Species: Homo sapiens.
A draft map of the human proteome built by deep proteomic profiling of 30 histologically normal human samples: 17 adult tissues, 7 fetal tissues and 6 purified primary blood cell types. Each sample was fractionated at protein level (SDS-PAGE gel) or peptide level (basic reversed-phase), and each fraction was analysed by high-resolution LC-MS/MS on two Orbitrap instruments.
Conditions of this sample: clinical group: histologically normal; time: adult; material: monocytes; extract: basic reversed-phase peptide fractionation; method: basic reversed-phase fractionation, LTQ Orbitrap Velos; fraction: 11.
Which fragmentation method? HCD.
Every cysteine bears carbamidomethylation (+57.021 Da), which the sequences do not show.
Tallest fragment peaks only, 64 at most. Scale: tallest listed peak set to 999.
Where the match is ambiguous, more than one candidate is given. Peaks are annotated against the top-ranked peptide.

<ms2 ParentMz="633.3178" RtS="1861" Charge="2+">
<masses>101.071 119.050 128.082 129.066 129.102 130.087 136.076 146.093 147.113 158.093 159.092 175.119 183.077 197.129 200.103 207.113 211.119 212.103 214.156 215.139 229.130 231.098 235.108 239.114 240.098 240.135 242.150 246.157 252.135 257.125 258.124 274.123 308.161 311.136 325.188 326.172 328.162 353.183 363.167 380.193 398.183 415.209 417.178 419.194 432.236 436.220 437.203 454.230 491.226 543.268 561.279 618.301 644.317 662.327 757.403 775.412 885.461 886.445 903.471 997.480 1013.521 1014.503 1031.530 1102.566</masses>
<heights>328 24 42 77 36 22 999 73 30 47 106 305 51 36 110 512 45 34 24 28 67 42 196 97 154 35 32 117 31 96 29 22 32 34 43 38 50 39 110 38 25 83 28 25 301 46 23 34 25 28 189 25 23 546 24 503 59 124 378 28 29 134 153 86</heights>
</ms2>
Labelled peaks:
175.119,y(1)
246.157,y(2)
432.236,y(3)
561.279,y(4)
662.327,y(5)
775.412,y(6)
903.471,y(7)
1031.530,y(8)
1102.566,y(9)
235.108,b(2)
363.167,b(3)
491.226,b(4)
158.093,y(1)-17
229.130,y(2)-17
415.209,y(3)-17
543.268,y(4)-18
644.317,y(5)-18
757.403,y(6)-18
885.461,y(7)-18
886.445,y(7)-17
1013.521,y(8)-18
1014.503,y(8)-17
207.113,a(2)
197.129,internal-LT-18
200.103,internal-AQ
214.156,internal-QL-28
215.139,internal-LT
231.098,internal-TE
242.150,internal-QL
257.125,internal-QQ
258.124,internal-WA
328.162,internal-AQQ
417.178,internal-TEW
101.071,imm. Q
136.076,imm. Y
159.092,imm. W
Likeliest peptide: YAQQLTEWAR
Match probability: 99%
Other possibilities: none found
Chemical formula: C57H84N16O17; Mass error: +0.8 ppm; Explained intensity: 83%; Source protein: Protein kinase C and casein kinase substrate in neurons protein 2 (PACSIN2, Q9UNF0); Protein positions: 55-64; Species: Homo sapiens; Order not fixed by the main ion series: none